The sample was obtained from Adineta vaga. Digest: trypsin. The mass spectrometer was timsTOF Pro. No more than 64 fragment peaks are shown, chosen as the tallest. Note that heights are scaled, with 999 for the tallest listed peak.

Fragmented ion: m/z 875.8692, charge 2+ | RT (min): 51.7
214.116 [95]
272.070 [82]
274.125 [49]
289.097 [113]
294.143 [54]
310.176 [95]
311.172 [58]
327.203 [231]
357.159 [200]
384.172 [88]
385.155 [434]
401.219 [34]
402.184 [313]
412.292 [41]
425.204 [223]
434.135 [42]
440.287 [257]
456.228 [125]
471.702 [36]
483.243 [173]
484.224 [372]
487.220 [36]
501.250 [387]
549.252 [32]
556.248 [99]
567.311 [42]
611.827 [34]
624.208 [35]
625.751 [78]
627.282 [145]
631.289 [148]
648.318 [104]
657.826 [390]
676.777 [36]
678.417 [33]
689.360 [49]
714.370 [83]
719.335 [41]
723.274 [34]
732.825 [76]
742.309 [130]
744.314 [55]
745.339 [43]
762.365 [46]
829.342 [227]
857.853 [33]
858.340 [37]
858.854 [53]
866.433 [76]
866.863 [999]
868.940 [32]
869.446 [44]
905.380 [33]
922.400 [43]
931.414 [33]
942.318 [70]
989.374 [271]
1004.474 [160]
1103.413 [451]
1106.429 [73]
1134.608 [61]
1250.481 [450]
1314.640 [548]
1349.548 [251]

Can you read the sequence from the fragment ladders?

Precursor at m/z 875.8692 and 2+, hence neutral mass 1749.724 Da.

Take water plus a proton (19.018) as the start and read the y series from the C-terminus:
y2 310.176: +291.158 = a mass that would fit K + Y
y3 425.204: +115.028 = D
y4 556.248: +131.044 = M
y5 627.282: +71.034 = A
y6 742.309: +115.027 = D
y7 829.342: +87.033 = S
y8 989.374: +160.032 = C(+57.02)
y9 1103.413: +114.039 = N
y10 1250.481: +147.068 = F
y11 1349.548: +99.067 = V
From the final y ion to the whole peptide (MH+): 401.18 = unidentified residues

b series (read from the N-terminus; start 1.007, a proton):
b2 289.097: +288.090 = a mass that would fit C(+57.02) + Q
b3 402.184: +113.087 = L/I
b4 501.250: +99.066 = V
b5 648.318: +147.068 = F
b6 762.365: +114.047 = N
b7 922.400: +160.035 = C(+57.02)

Together the steps give (288.090 Da)LVFNC[Carbamidomethyl]SDAMD(291.158 Da), with each open stretch written as its mass. Read L as L or I.

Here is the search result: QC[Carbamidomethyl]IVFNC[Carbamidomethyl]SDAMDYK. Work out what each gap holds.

The gap of 288.090 is QC[Carbamidomethyl], calculated 288.089.
The gap of 291.158 is YK, calculated 291.158.
The whole peptide comes to 1749.716 Da, against 1749.724 measured.

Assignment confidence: 0.99
What each peak is:
310.176	y2+
425.204	y3+
556.248	y4+
627.282	y5+
742.309	y6+
829.342	y7+
989.374	y8+
1103.413	y9+
1250.481	y10+
625.751	y10++
1349.548	y11+
289.097	b2+
402.184	b3+
501.250	b4+
648.318	b5+
762.365	b6+
922.400	b7+
272.070	b2-NH3+
384.172	b3-H2O+
385.155	b3-NH3+
483.243	b4-H2O+
484.224	b4-NH3+
631.289	b5-NH3+
745.339	b6-NH3+
905.380	b7-NH3+
1106.429	b9-H2O+
866.863	p-H2O++
274.125	C[Carbamidomethyl]I internal
434.135	C[Carbamidomethyl]SDA internal